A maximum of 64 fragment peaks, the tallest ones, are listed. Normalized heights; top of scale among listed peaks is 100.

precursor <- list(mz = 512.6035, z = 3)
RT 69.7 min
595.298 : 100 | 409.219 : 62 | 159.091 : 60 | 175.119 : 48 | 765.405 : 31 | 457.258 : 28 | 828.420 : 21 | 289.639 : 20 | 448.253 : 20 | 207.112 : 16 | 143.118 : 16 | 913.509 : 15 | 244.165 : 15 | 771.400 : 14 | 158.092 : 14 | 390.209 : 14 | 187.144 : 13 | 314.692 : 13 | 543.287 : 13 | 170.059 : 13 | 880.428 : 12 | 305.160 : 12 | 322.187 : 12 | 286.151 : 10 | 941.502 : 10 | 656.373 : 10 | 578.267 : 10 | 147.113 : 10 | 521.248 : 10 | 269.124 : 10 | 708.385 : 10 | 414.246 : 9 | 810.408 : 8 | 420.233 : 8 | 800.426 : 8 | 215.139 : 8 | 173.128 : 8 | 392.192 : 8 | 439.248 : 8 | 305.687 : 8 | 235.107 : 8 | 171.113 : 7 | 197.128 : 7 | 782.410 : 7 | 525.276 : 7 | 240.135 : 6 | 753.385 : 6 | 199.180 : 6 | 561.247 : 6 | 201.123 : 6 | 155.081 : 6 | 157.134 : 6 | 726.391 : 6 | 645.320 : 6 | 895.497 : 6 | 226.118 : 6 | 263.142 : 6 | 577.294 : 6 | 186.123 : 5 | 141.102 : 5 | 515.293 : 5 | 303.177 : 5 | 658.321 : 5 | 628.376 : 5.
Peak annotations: 175.119 = y1, 322.187 = y2, 409.219 = y3, 595.298 = y4, 708.385 = y5, 765.405 = y6, 880.428 = y7, 286.151 = b2, 414.246 = b3, 543.287 = b4, 656.373 = b5, 771.400 = b6, 828.420 = b7, 941.502 = b8, 158.092 = y1-17, 305.160 = y2-17, 392.192 = y3-17, 578.267 = y4-17, 289.639 = y4-17(2+), 269.124 = b2-17, 525.276 = b4-18, 263.142 = b4-18(2+), 753.385 = b6-18, 810.408 = b7-18, 515.293 = a4, 628.376 = a5, 800.426 = a7, 913.509 = a8, 143.118 = int(GL-28), 171.113 = int(GL), 207.112 = int(SF-28), 235.107 = int(SF), 159.091 = imm. W
What it could be: {"ERKELDGLWSFR": "99%"}
PTMs: none
Precursor mass error: -0.4 ppm
Intensity explained: 69%
Species: Equus caballus
Order not shown by the fragments: E1-R2

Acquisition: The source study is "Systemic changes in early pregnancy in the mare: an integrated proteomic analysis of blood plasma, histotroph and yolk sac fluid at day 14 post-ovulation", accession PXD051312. The sample was taken from Equus caballus. The proteins had been digested by trypsin. Fragmentation method: HCD.